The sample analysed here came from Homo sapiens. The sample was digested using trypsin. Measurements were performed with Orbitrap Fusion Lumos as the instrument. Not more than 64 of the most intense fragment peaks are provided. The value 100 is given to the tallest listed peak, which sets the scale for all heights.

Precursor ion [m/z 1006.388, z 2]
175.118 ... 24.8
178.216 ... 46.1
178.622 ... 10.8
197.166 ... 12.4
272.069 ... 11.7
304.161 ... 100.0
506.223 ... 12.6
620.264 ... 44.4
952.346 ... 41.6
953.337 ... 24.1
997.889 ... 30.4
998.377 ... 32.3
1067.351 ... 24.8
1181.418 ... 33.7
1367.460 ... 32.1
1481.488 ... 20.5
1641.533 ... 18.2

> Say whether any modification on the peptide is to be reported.
Yes, the peptide bears carbamidomethylation on C4 and carbamidomethylation on C10.

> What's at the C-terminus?
R = arginine.

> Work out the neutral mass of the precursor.
The calculation (m/z − 1.00728) × 2 returns 2010.761 Da.

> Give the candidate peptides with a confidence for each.
KLEC[Carbamidomethyl]NGENDC[Carbamidomethyl]GDNSDER
Probability correct: 99%
Alternative assignments: none close

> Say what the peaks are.
- y1+, 175.118
- y2+, 304.161
- y4+, 506.223
- y5+, 620.264
- y8+, 952.346
- precursor-NH3++, 997.889
- y9+, 1067.351
- y10+, 1181.418
- y12+, 1367.460
- y14+, 1641.533